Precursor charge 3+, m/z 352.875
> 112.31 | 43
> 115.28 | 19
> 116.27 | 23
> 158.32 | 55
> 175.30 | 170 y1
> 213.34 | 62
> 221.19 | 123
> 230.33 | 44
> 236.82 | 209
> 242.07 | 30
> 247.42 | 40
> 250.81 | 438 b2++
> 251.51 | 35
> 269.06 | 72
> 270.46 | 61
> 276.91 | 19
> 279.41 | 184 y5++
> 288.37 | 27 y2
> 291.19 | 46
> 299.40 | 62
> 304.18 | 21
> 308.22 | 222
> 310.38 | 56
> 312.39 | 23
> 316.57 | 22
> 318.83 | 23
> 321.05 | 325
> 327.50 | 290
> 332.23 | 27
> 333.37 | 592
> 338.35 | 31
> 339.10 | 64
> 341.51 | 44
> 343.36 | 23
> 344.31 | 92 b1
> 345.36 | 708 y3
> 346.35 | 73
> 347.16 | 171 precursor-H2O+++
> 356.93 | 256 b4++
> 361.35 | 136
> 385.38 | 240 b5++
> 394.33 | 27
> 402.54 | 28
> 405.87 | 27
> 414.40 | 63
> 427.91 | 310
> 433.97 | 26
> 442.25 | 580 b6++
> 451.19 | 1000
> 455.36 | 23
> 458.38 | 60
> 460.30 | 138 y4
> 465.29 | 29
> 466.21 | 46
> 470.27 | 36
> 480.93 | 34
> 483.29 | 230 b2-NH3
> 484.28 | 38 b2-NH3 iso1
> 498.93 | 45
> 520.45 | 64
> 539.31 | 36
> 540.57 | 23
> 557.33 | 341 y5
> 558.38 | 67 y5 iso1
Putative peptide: (tmt)-NRPDGLR
Certainty: secure
Modified residues: a TMT 6/10/11-plex tag on the N-terminus
Elemental formula: C41[13C]4H78N15[15N]O13
Calculated mass: 1055.6039 Da
Share of listed intensity explained: 43%
Cleavages seen: 6 of 6
Taxon: Paratrimastix pyriformis
Precursor neutral mass: 1055.603 Da

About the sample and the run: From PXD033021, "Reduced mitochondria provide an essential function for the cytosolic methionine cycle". Derived from Paratrimastix pyriformis. Digestion of the proteins employed trypsin. Setup: Orbitrap Fusion, CID. Fragment masses are of low resolution, good to about 0.5 m/z.